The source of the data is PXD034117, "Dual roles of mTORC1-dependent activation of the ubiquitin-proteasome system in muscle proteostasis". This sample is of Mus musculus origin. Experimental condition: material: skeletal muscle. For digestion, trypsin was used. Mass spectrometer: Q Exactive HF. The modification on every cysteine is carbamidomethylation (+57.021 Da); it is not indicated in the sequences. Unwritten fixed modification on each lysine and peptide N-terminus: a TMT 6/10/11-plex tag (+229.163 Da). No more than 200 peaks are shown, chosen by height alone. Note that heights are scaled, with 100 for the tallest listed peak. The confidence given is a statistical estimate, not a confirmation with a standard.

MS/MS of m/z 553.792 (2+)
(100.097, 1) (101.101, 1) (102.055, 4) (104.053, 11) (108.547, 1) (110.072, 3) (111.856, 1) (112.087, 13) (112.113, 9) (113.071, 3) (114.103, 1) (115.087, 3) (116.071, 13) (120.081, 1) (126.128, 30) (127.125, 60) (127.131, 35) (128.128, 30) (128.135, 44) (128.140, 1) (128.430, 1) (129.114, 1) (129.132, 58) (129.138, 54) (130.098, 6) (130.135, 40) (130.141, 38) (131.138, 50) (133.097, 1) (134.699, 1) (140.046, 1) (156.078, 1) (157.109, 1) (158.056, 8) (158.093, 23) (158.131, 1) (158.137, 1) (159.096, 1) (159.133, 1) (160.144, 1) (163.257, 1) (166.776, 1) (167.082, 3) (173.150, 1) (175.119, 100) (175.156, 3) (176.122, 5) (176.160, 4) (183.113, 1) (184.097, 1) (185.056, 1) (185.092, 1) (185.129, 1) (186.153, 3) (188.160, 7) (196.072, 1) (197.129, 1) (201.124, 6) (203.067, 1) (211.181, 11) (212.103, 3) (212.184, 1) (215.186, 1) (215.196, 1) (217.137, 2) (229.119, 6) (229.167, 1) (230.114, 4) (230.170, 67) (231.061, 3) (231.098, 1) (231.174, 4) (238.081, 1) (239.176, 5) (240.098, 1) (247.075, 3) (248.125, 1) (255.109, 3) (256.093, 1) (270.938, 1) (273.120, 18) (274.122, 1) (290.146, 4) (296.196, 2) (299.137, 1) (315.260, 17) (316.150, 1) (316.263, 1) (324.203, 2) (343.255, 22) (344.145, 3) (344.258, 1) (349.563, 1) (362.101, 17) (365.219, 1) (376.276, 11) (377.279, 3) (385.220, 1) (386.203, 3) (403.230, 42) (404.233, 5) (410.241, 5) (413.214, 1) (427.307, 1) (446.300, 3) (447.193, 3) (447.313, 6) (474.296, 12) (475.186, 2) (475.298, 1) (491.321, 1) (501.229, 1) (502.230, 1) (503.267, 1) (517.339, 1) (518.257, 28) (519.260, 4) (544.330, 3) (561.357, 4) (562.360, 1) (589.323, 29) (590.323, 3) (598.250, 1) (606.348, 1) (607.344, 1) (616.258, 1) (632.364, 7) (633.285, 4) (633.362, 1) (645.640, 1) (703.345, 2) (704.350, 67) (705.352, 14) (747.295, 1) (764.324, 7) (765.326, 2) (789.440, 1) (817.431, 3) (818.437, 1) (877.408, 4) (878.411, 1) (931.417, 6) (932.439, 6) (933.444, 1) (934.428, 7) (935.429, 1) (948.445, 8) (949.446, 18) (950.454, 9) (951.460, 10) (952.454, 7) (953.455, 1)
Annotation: 104.053 is imm. M | 112.087 is imm. R-NH3 | 126.128 is reporter | 127.125 is reporter | 127.131 is reporter | 128.128 is reporter | 128.135 is reporter | 128.140 is reporter | 129.114 is imm. R | 129.132 is reporter | 129.138 is reporter | 130.135 is reporter | 130.141 is reporter | 131.138 is reporter | 157.109 is y(1)-H2O | 158.093 is y(1)-NH3 | 159.096 is y(1)-NH3 isotope | 175.119 is y(1) | 176.122 is y(1) isotope | 201.124 is internal-DL-CO | 203.067 is internal-DD-CO | 229.119 is internal-DL | 230.170 is cleaved tag | 231.061 is internal-DD | 231.174 is cleaved tag isotope | 247.075 is internal-MD | 273.120 is y(2)-NH3 | 274.122 is y(2)-NH3 isotope | 290.146 is y(2) | 315.260 is a(1) | 316.263 is a(1) isotope | 343.255 is b(1) | 344.145 is internal-DDL | 344.258 is b(1) isotope | 362.101 is internal-MDD | 385.220 is y(3)-H2O | 386.203 is y(3)-NH3 | 403.230 is y(3) | 404.233 is y(3) isotope | 446.300 is a(2) | 474.296 is b(2) | 475.186 is internal-MDDL | 475.298 is b(2) isotope | 501.229 is y(4)-NH3 | 502.230 is y(4)-NH3 isotope | 518.257 is y(4) | 519.260 is y(4) isotope | 589.323 is b(3) | 590.323 is b(3) isotope | 616.258 is y(5)-NH3 | 633.285 is y(5) | 704.350 is b(4) | 705.352 is b(4) isotope | 747.295 is y(6)-NH3 | 764.324 is y(6) | 765.326 is y(6) isotope | 789.440 is a(5) | 817.431 is b(5) | 818.437 is b(5) isotope
Proposed sequence: LMDDLDR
Assignment confidence: 99%
Modified residues: only the fixed ones; Elemental formula: C43[13C]4H80N11[15N]O16S; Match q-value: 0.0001; Protein's organism: Mus musculus; Observed mass: 1105.569 Da; Residues whose order the peaks leave open: none